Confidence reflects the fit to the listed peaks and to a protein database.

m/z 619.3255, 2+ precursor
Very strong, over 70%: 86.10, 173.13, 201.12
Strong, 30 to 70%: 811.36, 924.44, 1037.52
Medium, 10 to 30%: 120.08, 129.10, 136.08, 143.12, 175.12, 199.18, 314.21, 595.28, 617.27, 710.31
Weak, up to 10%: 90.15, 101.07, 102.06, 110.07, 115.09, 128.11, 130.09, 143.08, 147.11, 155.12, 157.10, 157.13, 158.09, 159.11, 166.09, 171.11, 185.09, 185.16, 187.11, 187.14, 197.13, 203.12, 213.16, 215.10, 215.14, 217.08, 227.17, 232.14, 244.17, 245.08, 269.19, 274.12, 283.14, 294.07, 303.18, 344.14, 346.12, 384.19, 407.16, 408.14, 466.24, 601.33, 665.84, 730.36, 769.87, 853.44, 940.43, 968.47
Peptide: TVIITDEYAGR, 0.90; TVLITDEYAGR, 0.05
The sequence fits with Ile and with Leu.
Modifications: none
Chemical formula: C54H88N14O19
Mass error: +1.2 ppm
Share of listed intensity explained: 76%
Bonds covered: 9 of 10
Stretches of unproven order: T1-V2
Fragment annotation under the best match:
86.10 → immonium L/I
102.06 → immonium E
136.08 → immonium Y
158.09 → y1-NH3
173.13 → a2
175.12 → y1
185.16 → VI-CO internal
187.14 → IT-CO internal
197.13 → IT-H2O internal
199.18 → II-CO internal
201.12 → b2
213.16 → VI internal
215.14 → IT internal
217.08 → TD internal
227.17 → II internal
232.14 → y2
245.08 → DE internal
303.18 → y3
314.21 → b3
346.12 → TDE internal
408.14 → DEY internal
466.24 → y4
595.28 → y5
710.31 → y6
811.36 → y7
924.44 → y8
1037.52 → y9

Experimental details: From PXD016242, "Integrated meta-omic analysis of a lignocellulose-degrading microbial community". Peptides were generated by digestion with trypsin. MS/MS on Q Exactive, fragmentation by HCD.